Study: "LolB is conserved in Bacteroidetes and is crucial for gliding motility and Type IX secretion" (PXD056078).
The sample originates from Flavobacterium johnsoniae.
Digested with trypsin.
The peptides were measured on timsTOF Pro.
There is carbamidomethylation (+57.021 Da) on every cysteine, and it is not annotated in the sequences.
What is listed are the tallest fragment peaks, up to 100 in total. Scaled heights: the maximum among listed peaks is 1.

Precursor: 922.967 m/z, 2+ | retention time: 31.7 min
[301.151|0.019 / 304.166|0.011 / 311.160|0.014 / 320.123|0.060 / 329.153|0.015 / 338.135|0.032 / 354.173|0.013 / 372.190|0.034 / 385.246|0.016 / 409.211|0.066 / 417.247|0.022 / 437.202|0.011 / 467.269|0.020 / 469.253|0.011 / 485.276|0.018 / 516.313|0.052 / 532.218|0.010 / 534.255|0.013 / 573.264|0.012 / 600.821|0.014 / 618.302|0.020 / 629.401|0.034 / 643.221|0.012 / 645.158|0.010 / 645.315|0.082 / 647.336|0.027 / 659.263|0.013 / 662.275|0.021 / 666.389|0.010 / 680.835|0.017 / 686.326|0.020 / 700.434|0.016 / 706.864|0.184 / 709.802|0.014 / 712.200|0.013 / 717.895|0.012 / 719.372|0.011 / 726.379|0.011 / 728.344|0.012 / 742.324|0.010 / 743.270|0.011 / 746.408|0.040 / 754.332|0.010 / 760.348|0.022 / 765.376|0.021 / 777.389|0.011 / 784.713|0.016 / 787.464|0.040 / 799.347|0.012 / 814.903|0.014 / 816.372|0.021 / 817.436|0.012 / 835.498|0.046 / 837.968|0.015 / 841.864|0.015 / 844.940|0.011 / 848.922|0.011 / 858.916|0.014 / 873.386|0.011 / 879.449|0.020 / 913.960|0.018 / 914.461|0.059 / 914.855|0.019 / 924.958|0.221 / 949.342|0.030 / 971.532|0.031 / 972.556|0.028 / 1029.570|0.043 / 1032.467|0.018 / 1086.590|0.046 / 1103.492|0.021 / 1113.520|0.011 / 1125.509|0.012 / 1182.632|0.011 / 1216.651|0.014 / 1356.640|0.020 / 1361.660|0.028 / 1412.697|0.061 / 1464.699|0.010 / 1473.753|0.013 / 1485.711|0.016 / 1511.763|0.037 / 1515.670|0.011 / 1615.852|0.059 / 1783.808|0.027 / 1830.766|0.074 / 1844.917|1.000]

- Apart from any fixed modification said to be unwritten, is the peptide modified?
  No modification to report.

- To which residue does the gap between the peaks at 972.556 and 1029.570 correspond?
  The distance between the peaks is 57.014, which fits the residue mass of glycine (G), 57.021.

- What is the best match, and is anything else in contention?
  TGAAAICNGGGGASAIVIER, secure

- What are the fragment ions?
  b4: 301.151
y2: 304.166
b5-H2O: 354.173
b5: 372.190
y3: 417.247
b6-H2O: 467.269
b6: 485.276
y4: 516.313
y13 2+: 600.821
y5: 629.401
b7: 645.315
y14 2+: 680.835
y6: 700.434
b8-NH3: 742.324
y7: 787.464
b9-NH3: 799.347
b9: 816.372
b10: 873.386
precursor-H2O 2+: 913.960
precursor-NH3 2+: 914.461
y10: 972.556
y11: 1029.570
y12: 1086.590
y13-H2O: 1182.632
y15: 1473.753
y17: 1615.852

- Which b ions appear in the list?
  b4, b5, b6, b7, b9 and b10.

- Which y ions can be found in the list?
  y2, y3, y4, y5, y6, y7, y10, y11, y12, y13, y14, y15 and y17.

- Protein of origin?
  acetyl-CoA C-acetyltransferase (BKM63_22260, A0A1J7CIY0), residues 372 to 391 (other genes whose proteins hold it: 1).